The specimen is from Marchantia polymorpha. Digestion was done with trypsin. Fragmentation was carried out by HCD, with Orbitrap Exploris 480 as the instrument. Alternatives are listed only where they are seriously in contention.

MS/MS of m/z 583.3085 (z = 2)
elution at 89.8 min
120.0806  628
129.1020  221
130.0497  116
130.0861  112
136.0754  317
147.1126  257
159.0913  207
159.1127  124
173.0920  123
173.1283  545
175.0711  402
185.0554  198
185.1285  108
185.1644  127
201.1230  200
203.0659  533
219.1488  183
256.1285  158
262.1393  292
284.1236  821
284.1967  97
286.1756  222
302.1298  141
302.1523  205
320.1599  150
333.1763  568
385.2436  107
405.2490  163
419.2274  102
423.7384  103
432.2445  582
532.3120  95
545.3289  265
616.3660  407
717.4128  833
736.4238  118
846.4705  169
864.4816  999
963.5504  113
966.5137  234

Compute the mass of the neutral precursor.
Applying (m/z − 1.00728) × 2 yields 1164.602 Da.

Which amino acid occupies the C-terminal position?
Residue: lysine (K).

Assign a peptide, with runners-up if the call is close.
DSVFTAIVADK
Est. probability: 99%

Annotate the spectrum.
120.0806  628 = Imm-F
129.1020  221 = y1-H2O
130.0497  116 = ?
130.0861  112 = y1-NH3
136.0754  317 = ?
147.1126  257 = y1
159.0913  207 = ?
159.1127  124 = ?
173.0920  123 = TA internal
173.1283  545 = ?
175.0711  402 = a2
185.0554  198 = b2-H2O
185.1285  108 = AI internal
185.1644  127 = ?
201.1230  200 = ?
203.0659  533 = b2
219.1488  183 = ?
256.1285  158 = ?
262.1393  292 = y2
284.1236  821 = b3-H2O
284.1967  97 = AIV internal
286.1756  222 = TAI internal
302.1298  141 = ?
302.1523  205 = ?
320.1599  150 = FTA internal
333.1763  568 = y3
385.2436  107 = TAIV internal
405.2490  163 = ?
419.2274  102 = VFTA internal
423.7384  103 = y8-H2O 2+
432.2445  582 = y4
532.3120  95 = ?
545.3289  265 = y5
616.3660  407 = y6
717.4128  833 = y7
736.4238  118 = ?
846.4705  169 = y8-H2O
864.4816  999 = y8
963.5504  113 = y9
966.5137  234 = ?

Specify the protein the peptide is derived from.
26S proteasome regulatory subunit RPN7 (AXG93_2018s1130, A0A176WFP0), residues 39 to 49.

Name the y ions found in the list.
y1, y2, y3, y4, y5, y6, y7, y8 and y9.